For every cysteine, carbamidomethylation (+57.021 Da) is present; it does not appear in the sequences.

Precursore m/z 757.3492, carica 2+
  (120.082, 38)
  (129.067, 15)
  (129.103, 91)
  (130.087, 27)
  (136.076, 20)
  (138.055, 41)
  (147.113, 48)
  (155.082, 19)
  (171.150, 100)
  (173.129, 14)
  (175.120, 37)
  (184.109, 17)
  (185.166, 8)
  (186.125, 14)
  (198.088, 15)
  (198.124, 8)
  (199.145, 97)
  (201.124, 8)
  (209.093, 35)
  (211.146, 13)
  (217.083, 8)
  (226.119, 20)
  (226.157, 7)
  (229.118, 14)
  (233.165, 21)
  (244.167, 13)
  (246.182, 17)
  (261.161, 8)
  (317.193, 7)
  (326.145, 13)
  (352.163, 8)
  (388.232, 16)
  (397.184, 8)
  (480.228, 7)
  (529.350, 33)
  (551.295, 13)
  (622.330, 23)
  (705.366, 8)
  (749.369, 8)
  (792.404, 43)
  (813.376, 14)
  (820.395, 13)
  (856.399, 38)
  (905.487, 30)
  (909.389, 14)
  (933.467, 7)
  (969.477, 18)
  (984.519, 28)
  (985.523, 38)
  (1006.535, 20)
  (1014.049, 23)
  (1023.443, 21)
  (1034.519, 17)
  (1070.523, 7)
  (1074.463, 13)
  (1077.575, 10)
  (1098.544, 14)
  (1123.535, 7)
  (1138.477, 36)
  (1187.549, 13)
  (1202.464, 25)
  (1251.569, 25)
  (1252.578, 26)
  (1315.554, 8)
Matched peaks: 147.113: y1; 246.182: y2; 813.376: y6; 1202.464: y9; 1315.554: y10; 199.145: b2; 129.103: y1-H2O; 130.087: y1-NH3; 749.369: y6-CH4SO; 1023.443: y8-CH4SO; 1138.477: y9-CH4SO; 171.150: a2
Possible peptides:
- VVIDNCCM(+15.99)M(+15.99)LVK (prob. 90%)
PTMs: oxidation on M8 and oxidation on M9 | Formula: C61H108N16O20S4 | Precursor error: +2.0 ppm | Cleavages seen: 5 of 11 | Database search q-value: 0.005 | Precursor neutral mass: 1512.684 Da

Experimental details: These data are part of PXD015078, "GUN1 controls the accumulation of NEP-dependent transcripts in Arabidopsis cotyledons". The sample was obtained from Arabidopsis thaliana. Experimental condition: strain: Col-0; genotype: wild type; material: seedlings (cotyledons); treatment: lincomycin; time: 6 days after sowing; extract: soluble protein fraction. The peptides result from digestion with trypsin. Instrument: Q Exactive.